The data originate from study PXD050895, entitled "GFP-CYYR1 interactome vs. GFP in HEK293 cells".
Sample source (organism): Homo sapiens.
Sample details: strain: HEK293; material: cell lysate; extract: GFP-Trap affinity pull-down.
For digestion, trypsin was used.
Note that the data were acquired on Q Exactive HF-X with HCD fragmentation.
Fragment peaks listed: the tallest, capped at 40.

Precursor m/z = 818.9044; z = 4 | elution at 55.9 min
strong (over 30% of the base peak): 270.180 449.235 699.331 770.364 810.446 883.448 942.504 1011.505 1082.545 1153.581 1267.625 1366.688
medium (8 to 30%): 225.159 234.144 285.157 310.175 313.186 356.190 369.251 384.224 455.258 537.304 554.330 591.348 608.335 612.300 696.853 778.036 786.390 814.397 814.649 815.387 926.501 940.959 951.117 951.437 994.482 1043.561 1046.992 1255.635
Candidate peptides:
1. VSRPEAAVPGYQHPSEAMNAHTPQFFIYK (strong, 90%)
Chemical formula: C149H218N40O42S | Monoisotopic mass: 3271.5873 Da | Share of listed intensity explained: 30% | Species: Homo sapiens | Measured neutral mass: 3271.588 Da | Residues whose order the peaks leave open: V1-E5, P9-G10, Y11-Q12, P14-A20, P23-I27, Y28-K29
Peak assignments:
- 310.175: y2
- 942.504: y7
- 1043.561: y8
- 940.959: y16^2
- 770.364: y19^3
- 285.157: b5^2
- 356.190: b7^2
- 810.446: b8
- 1255.635: b12
- 696.853: b13^2
- 1046.992: b20^2
- 814.397: prec-18^4
- 814.649: prec-17^4
Probable co-eluting peptide: AVVVNAAQLASYSQSK [z=2] - y2 234.144, b3 270.180, b4 369.251, y4 449.235, b6 554.330, y5 612.300, y6 699.331, y8 883.448, y9 1011.505, y10 1082.545, y11 1153.581, y12 1267.625, y13 1366.688